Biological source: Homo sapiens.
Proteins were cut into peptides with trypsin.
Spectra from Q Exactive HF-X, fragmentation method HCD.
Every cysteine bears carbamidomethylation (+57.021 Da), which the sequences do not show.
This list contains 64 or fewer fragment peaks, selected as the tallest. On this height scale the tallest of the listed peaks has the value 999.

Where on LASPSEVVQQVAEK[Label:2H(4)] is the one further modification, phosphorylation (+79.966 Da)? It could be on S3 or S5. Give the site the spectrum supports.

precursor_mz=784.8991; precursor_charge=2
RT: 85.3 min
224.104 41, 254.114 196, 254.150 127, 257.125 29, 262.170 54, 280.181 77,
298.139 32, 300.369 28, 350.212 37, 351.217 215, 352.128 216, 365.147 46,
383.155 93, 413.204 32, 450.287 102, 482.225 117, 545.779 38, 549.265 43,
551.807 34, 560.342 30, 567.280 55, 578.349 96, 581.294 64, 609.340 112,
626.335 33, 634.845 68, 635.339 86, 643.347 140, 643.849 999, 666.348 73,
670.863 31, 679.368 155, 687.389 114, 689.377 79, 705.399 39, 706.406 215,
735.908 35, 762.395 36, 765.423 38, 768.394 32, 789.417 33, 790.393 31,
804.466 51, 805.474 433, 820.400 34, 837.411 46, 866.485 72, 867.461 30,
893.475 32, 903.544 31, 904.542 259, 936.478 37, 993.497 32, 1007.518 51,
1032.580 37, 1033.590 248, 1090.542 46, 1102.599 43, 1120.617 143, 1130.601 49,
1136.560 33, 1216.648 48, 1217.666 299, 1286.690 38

Ion evidence (b3 at 352.128, y11 2+ at 609.340 and y11 at 1217.666) fits S3, not S5. The answer is S3, corresponding to LAS[Phospho]PSEVVQQVAEK[Label:2H(4)].

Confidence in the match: 99%
Ions assigned: 254.15 (b3-H3PO4), 257.13 (internal QQ), 262.17 (y2-H2O), 280.18 (y2), 351.22 (y3), 352.13 (b3), 413.20 (internal PSEV), 450.29 (y4), 551.81 (y10-H2O 2+), 560.34 (y5-H2O), 567.28 (b6-H3PO4), 578.35 (y5), 609.34 (y11 2+), 643.85 (y12-H3PO4 2+), 666.35 (b7-H3PO4), 679.37 (y13-H3PO4 2+), 689.38 (y6-NH3), 706.41 (y6), 735.91 (precursor-H3PO4 2+), 765.42 (b8-H3PO4), 805.47 (y7), 893.48 (b9-H3PO4), 904.54 (y8), 1033.59 (y9), 1102.60 (y10-H2O), 1120.62 (y10), 1217.67 (y11), 1286.69 (y12-H3PO4)